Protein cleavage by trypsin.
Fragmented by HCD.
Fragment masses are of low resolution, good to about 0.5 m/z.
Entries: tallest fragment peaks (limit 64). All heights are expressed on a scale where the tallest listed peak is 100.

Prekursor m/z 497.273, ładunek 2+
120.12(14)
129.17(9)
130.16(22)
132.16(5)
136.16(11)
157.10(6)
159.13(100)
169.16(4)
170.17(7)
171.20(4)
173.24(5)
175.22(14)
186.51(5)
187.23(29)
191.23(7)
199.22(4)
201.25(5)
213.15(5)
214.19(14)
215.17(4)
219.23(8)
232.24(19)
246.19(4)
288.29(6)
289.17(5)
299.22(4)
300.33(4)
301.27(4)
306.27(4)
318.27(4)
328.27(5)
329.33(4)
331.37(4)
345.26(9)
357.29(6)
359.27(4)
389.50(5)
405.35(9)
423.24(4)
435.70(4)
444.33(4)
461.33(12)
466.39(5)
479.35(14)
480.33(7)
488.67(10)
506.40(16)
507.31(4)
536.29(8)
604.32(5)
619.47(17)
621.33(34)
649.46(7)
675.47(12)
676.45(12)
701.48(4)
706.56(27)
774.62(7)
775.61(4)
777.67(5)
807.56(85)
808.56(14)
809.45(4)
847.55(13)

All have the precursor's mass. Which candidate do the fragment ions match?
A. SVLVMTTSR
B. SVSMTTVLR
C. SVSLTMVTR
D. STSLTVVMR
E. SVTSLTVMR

E; SVTSLTVMR.

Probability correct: 99%
Peak identities: 159.13 = a2, 169.16 = b2-H2O, 175.22 = y1, 187.23 = b2, 306.27 = y2, 357.29 = b4-H2O, 405.35 = y3, 488.67 = precursor-H2O²⁺, 506.40 = y4, 507.31 = y4 M+1, 619.47 = y5, 706.56 = y6, 807.56 = y7, 808.56 = y7 M+1